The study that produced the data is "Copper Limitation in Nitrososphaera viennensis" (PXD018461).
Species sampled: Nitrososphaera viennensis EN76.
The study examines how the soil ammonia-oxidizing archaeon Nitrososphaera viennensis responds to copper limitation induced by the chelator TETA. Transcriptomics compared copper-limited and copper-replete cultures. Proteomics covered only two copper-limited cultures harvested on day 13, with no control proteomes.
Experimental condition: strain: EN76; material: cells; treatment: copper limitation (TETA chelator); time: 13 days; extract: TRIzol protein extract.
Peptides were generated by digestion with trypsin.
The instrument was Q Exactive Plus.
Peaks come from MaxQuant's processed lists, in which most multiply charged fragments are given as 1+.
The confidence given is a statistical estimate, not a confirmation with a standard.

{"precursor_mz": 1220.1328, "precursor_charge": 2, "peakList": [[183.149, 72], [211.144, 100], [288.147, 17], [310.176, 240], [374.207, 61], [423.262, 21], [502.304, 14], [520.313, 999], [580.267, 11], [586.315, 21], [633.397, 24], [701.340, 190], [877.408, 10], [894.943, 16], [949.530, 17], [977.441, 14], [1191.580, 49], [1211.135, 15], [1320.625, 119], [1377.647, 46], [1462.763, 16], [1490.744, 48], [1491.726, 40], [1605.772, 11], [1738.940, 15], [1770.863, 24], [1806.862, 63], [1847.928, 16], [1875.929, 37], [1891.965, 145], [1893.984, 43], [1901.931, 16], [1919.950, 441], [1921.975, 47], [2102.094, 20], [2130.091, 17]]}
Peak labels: 520.313 y4, 1919.950 b17, 310.176 y2, 701.340 b6, 1891.965 a17, 1320.625 b11, 211.144 int. IP, 183.149 int. IP-CO, 1806.862 b16, 374.207 int. PLY, 1191.580 b10, 1490.744 b13, 1377.647 b12, 633.397 y5, 423.262 y3, 586.315 b5, 2102.094 a19, 288.147 b2, 949.530 y8, 2130.091 b19, 894.943 b16-H2O^2, 1901.931 b17-H2O, 1738.940 y15, 1211.135 precursor-H2O^2, 502.304 y4-H2O, 977.441 b8
Proposed sequence: MRNALDEFTIEGINTTIPLYK
Confidence: 0.99
Modified residues: none; Formula: C109H175N27O34S; Monoisotopic mass: 2438.2515 Da; Share of listed intensity explained: 92%; Bond coverage: 12 of 20; Organism: Nitrososphaera viennensis; Measured neutral mass: 2438.251 Da; Residues whose order the peaks leave open: M1-R2, N3-L5, E7-F8, T9-I10, N14-T16, Y20-K21